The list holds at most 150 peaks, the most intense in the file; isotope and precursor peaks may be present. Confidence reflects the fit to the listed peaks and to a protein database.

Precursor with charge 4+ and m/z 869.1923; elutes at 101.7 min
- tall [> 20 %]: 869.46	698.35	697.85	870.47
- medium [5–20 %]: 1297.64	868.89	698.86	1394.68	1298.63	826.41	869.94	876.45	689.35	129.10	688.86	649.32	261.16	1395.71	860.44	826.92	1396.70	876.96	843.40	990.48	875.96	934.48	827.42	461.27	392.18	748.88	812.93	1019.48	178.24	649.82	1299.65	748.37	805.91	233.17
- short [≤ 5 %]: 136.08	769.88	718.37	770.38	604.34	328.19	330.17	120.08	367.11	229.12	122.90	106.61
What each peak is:
120.08 imm(F)
129.10 y1-H2O+
136.08 imm(Y)
229.12 internal LD
233.17 a2+
261.16 b2+
461.27 y4+
649.32 y12++
649.82 y12++ isotope
697.85 y13++
698.35 y13++ isotope
698.86 y13++ 2nd isotope
718.37 b6+
748.37 y14++
769.88 b12++
770.38 b12++ isotope
826.41 b13++
826.92 b13++ isotope
827.42 b13++ 2nd isotope
875.96 b14++
876.45 b14++ isotope
1019.48 b8+
1297.64 y12+
1298.63 y12+ isotope
1394.68 y13+
Candidates, best first:
1) FLKDVDWDKLDYLVIDTPPGTSDEHISINK [90%]
Modified residues: none
Chemical formula: C158H241N37O51
Monoisotopic mass: 3472.7402 Da
Mass error: -0.0 ppm
Matched intensity: 49%
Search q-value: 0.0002

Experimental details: The sample: organism: Saccharomyces cerevisiae. Digestion was done with trypsin. Method used for fragmentation: HCD.